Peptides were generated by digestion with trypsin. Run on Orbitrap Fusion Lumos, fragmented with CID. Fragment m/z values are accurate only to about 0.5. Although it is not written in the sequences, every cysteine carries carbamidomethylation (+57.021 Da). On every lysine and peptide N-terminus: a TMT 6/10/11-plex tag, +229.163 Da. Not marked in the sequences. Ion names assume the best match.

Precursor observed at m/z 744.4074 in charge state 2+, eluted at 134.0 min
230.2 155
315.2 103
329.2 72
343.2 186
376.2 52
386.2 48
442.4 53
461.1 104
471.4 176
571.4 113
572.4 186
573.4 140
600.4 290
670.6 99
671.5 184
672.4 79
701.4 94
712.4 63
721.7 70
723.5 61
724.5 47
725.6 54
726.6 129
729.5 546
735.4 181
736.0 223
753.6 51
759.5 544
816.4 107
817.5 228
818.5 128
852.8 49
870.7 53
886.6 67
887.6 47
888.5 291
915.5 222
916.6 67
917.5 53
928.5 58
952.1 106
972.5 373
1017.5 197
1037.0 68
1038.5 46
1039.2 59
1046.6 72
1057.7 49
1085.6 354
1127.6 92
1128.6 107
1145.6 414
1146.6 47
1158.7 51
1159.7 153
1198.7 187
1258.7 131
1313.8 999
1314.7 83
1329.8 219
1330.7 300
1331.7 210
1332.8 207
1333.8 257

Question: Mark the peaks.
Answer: 1313.8 b9, 729.5 b4, 759.5 y6, 1145.6 y9, 972.5 b6, 1085.6 b7, 888.5 y7, 600.4 b3, 915.5 b5, 1017.5 y8, 1198.7 b8, 343.2 b1, 572.4 a3, 735.4 parent-18^2, 471.4 b2, 573.4 y5, 1128.6 y9-17, 315.2 a1, 701.4 a4, 1127.6 y9-18, 1314.7 b9 M+1, 916.6 b5 M+1, 712.4 b4-17, 1057.7 a7, 386.2 y3-17, 1146.6 y9 M+1

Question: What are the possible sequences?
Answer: IQEEWGLLDR, confident

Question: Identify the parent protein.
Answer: Zinc finger protein 446 (ZNF446, Q9NWS9), residues 208 to 217.